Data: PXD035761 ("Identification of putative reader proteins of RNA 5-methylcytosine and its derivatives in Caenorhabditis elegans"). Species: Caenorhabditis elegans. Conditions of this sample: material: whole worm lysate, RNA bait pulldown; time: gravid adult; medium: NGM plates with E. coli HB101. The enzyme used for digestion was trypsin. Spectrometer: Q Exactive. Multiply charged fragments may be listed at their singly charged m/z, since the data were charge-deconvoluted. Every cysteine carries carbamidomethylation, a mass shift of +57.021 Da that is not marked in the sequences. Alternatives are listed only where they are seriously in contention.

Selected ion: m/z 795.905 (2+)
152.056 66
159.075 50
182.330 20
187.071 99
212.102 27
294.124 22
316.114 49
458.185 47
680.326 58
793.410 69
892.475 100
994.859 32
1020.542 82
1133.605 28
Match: DAEAALQVLEEFGAK
Reliability: confident
Formula: C70H111N17O25; Taxon: Caenorhabditis elegans; Neutral mass: 1589.795 Da
Peak identities: 159.075 -> a2; 187.071 -> b2; 316.114 -> b3; 458.185 -> b5; 680.326 -> y6; 793.410 -> y7; 892.475 -> y8; 1020.542 -> y9; 1133.605 -> y10